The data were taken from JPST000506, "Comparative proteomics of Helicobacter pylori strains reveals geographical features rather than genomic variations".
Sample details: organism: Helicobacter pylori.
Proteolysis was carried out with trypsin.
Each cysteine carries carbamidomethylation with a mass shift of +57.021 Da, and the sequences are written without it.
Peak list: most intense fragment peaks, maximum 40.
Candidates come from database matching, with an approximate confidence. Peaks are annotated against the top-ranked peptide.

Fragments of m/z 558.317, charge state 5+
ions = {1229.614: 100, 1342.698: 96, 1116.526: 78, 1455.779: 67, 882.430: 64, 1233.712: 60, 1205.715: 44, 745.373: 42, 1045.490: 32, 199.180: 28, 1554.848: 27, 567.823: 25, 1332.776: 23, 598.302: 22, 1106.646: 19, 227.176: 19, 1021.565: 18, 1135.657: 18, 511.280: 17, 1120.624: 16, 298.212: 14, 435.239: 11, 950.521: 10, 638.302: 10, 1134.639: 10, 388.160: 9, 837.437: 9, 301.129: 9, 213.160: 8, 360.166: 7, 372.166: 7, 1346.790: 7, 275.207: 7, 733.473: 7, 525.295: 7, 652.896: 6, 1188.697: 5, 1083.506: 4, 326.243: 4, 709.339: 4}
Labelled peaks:
ion	m/z
int LL-CO	199.18
int LV	213.16
int LL	227.18
y2	275.21
int LAL	298.21
int YH	301.13
int VLL	326.24
a4	360.17
int AYH	372.17
b4	388.16
y3	435.24
b10^2	511.28
b11^2	567.82
y4	598.30
b6	638.30
b7	709.34
y5	745.37
b8	837.44
y6	882.43
b9	950.52
b10	1021.57
y7	1045.49
a11	1106.65
y8	1116.53
b11	1134.64
y19-NH3^2	1135.66
a12	1205.72
y9	1229.61
b12	1233.71
b13	1332.78
y10	1342.70
y11	1455.78
y12	1554.85
Proposed sequence: SGGWLHAKLALVVLLLAYHFYCKK (0.99)
Elemental formula: C135H207N33O29S; Theoretical neutral mass: 2786.5458 Da; Intensity explained: 95%; Bond coverage: 18 of 23; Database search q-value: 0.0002; Protein match: Protoporphyrinogen IX oxidase (HP_1484, O26018); Taxon: Helicobacter pylori; Precursor neutral mass: 2786.549 Da; Residues whose order the peaks leave open: S1-W4, L5-H6